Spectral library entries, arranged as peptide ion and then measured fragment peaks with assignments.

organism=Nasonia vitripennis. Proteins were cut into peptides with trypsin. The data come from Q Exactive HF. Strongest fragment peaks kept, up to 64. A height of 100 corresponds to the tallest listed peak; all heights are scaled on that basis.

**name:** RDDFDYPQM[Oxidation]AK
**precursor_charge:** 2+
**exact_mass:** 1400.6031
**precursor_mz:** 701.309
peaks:
ion 101.071: 9 imm Q
ion 102.055: 7
ion 110.072: 26
ion 115.087: 11
ion 129.102: 72 y1-H2O
ion 130.087: 14 y1-NH3
ion 136.076: 19 imm Y
ion 147.113: 27 y1
ion 175.118: 47
ion 186.124: 20
ion 199.071: 8
ion 201.124: 7 y2-NH3
ion 214.118: 7
ion 218.150: 8 y2
ion 223.107: 33
ion 226.118: 22
ion 228.134: 7
ion 260.196: 13
ion 261.155: 4
ion 263.069: 23
ion 300.155: 8
ion 301.187: 11 y3-CH4SO
ion 329.145: 8
ion 331.233: 10
ion 355.161: 7
ion 365.186: 9 y3
ion 371.189: 12
ion 387.160: 12 b3
ion 402.273: 13
ion 414.233: 7
ion 438.270: 19
ion 442.228: 28
ion 526.300: 9 y5-CH4SO
ion 544.786: 7
ion 555.316: 8
ion 577.258: 7
ion 590.293: 9 y5
ion 593.761: 15
ion 649.253: 39 b5
ion 656.406: 9
ion 657.302: 7
ion 660.797: 13
ion 669.308: 100 precursor-CH4SO^2
ion 689.358: 11 y6-CH4SO
ion 692.790: 6 precursor-NH3^2
ion 734.418: 12
ion 753.358: 7 y6
ion 808.376: 7
ion 812.319: 35 b6
ion 819.398: 35
ion 820.402: 53
ion 859.461: 7
ion 929.446: 12
ion 929.937: 14
ion 949.439: 7
ion 1015.462: 7 y8
ion 1016.469: 10
ion 1037.435: 14 b8
ion 1038.424: 7
ion 1049.462: 10
ion 1050.490: 9
ion 1088.565: 8
ion 1188.586: 16
ion 1222.492: 7
$$$$
Chance of being right: 99%

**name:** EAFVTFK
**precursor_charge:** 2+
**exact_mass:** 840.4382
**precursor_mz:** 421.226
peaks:
ion 60.045: 2
ion 62.280: 2
ion 70.066: 23
ion 72.081: 47 imm V
ion 74.061: 5 imm T
ion 82.352: 2
ion 84.045: 9 imm E-H2O
ion 84.081: 18 imm K-NH3
ion 86.097: 79
ion 87.056: 2
ion 88.040: 2
ion 101.071: 3
ion 102.055: 10 a1
ion 110.071: 16
ion 119.049: 2
ion 120.081: 100 imm F
ion 129.102: 25 y1-H2O
ion 130.087: 9 y1-NH3
ion 136.076: 55
ion 136.087: 2
ion 143.117: 3
ion 147.044: 2
ion 147.112: 28 y1
ion 155.081: 13
ion 157.132: 2
ion 171.149: 3
ion 173.091: 10 a2
ion 173.128: 5 internal-VT-CO
ion 175.119: 13
ion 183.076: 9 b2-H2O
ion 185.164: 5
ion 187.144: 2
ion 193.097: 8
ion 197.128: 3
ion 199.180: 8
ion 201.086: 6 b2
ion 201.122: 4 internal-VT
ion 207.113: 3
ion 209.103: 2
ion 215.138: 3
ion 219.149: 22 internal-FV-CO
ion 221.128: 6 internal-TF-CO
ion 247.144: 6 internal-FV
ion 249.123: 2 internal-TF
ion 251.150: 3
ion 276.168: 4 y2-H2O
ion 283.143: 2
ion 294.180: 12 y2
ion 302.147: 2
ion 302.508: 3
ion 310.150: 6
ion 321.184: 4 y5^2
ion 330.143: 5 b3-H2O
ion 389.249: 6
ion 395.228: 35 y3
ion 401.220: 3
ion 432.255: 2
ion 462.764: 4
ion 472.291: 2
ion 476.285: 2 y4-H2O
ion 494.296: 14 y4
ion 561.295: 6
ion 641.361: 5 y5
ion 674.383: 2
$$$$
Chance of being right: 99%

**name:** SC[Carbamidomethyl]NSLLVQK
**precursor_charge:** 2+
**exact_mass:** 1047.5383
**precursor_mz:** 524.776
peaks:
ion 74.060: 8
ion 84.045: 20 imm Q-NH3
ion 84.081: 46 imm K-NH3
ion 86.097: 100 imm L/I
ion 87.056: 16 imm N
ion 101.071: 20 imm Q
ion 102.055: 15
ion 105.066: 82
ion 110.071: 75
ion 115.086: 8
ion 120.081: 51
ion 127.086: 9
ion 129.066: 9
ion 129.102: 89 y1-H2O
ion 130.086: 20 y1-NH3
ion 131.081: 9
ion 136.075: 56
ion 147.112: 52 y1
ion 155.081: 15
ion 157.133: 14
ion 159.091: 11
ion 173.128: 9
ion 175.119: 44
ion 187.144: 13
ion 200.138: 10
ion 201.123: 8
ion 213.033: 21
ion 215.138: 11
ion 220.075: 15 a2
ion 226.154: 9
ion 228.133: 11
ion 233.164: 18
ion 240.134: 8
ion 244.164: 16 y4^2
ion 248.069: 48 b2
ion 249.159: 12
ion 257.133: 10
ion 258.144: 29 y2-NH3
ion 262.151: 19
ion 275.171: 22 y2
ion 283.143: 15
ion 285.133: 15
ion 289.162: 10
ion 304.161: 10
ion 315.166: 12 internal-NSL
ion 333.186: 8
ion 338.181: 18
ion 374.239: 23 y3
ion 428.252: 10 internal-NSLL
ion 474.229: 9
ion 487.325: 19 y4
ion 600.403: 11 y5
ion 635.296: 8
ion 662.303: 14
ion 687.439: 21 y6
ion 688.430: 8
ion 737.404: 11
ion 761.416: 9
ion 762.420: 18
ion 784.454: 11 y7-NH3
ion 790.362: 13
ion 801.482: 52 y7
ion 803.447: 10
ion 909.485: 12
$$$$
Chance of being right: 99%

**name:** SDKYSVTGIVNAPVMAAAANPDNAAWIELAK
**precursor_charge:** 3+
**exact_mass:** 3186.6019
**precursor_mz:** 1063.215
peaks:
ion 219.149: 6
ion 228.134: 7
ion 328.165: 6
ion 331.233: 6 y3
ion 369.224: 12
ion 399.208: 7 internal-APVM
ion 414.197: 9
ion 460.276: 12 y4
ion 470.247: 6
ion 541.278: 7 internal-PVMAAA
ion 572.216: 6
ion 573.361: 13 y5
ion 612.316: 8
ion 614.322: 14 y11^2
ion 643.253: 8
ion 680.322: 9 b6
ion 716.373: 6 b14^2
ion 726.362: 7
ion 759.446: 14 y6
ion 768.377: 6
ion 781.383: 6 b7
ion 782.390: 7
ion 799.439: 31
ion 799.939: 37
ion 803.753: 10
ion 817.411: 6 b16^2
ion 830.472: 14 y7
ion 831.486: 6
ion 897.409: 6
ion 901.523: 6 y8
ion 933.460: 11 b9-H2O
ion 951.479: 12 b9
ion 1010.493: 6
ion 1015.556: 11 y9
ion 1023.524: 6
ion 1050.543: 9 b10
ion 1051.531: 7
ion 1054.511: 6
ion 1081.504: 6
ion 1117.567: 8
ion 1130.583: 9 y10
ion 1164.590: 7 b11
ion 1179.564: 8 b24^2
ion 1195.555: 7
ion 1205.128: 10
ion 1218.598: 6 b12-NH3
ion 1227.635: 100 y11
ion 1235.620: 17 b12
ion 1246.606: 6
ion 1307.666: 9
ion 1308.643: 6
ion 1324.647: 6 y12-NH3
ion 1341.678: 37 y12
ion 1352.648: 8
ion 1365.691: 11
ion 1412.716: 26 y13
ion 1423.680: 6
ion 1431.736: 7 b14
ion 1483.753: 15 y14
ion 1554.788: 9 y15
ion 1597.870: 35
ion 1625.818: 6 y16
ion 1821.821: 12
ion 1822.807: 16
$$$$
Chance of being right: 90%

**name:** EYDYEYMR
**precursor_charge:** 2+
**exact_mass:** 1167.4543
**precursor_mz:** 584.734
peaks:
ion 84.045: 7 imm E-H2O
ion 84.081: 16
ion 86.097: 54
ion 87.056: 4
ion 88.040: 9 imm D
ion 101.071: 5
ion 102.055: 11 a1
ion 104.053: 6 imm M
ion 110.072: 8
ion 120.081: 56
ion 129.102: 28
ion 130.087: 6
ion 136.076: 100 imm Y
ion 147.113: 15
ion 173.128: 5
ion 175.119: 33 y1
ion 185.165: 17
ion 186.124: 7
ion 199.180: 5
ion 201.123: 5
ion 202.084: 6
ion 204.134: 22
ion 213.160: 11
ion 214.118: 5
ion 215.140: 8
ion 217.098: 6
ion 228.134: 10
ion 230.077: 9
ion 245.092: 7
ion 247.107: 48
ion 251.103: 20 internal-YD-CO
ion 262.086: 6
ion 262.119: 10
ion 265.118: 42 a2
ion 275.102: 21 b2-H2O
ion 279.097: 7 internal-YD
ion 289.133: 5 y2-NH3
ion 293.113: 10 b2
ion 306.159: 15 y2
ion 317.218: 6
ion 327.202: 4
ion 390.129: 13 b3-H2O
ion 408.137: 5 b3
ion 418.265: 8
ion 469.222: 42 y3
ion 511.251: 5
ion 533.294: 11
ion 544.279: 5
ion 548.775: 4
ion 580.253: 7 y4-H2O
ion 598.265: 46 y4
ion 604.341: 7
ion 605.330: 4
ion 607.293: 7
ion 646.379: 7
ion 735.384: 5
ion 754.363: 9
ion 760.420: 11
ion 761.323: 28 y5
ion 843.457: 5
ion 869.387: 6
ion 876.355: 39 y6
ion 907.455: 9
ion 940.433: 4
$$$$
Chance of being right: 99%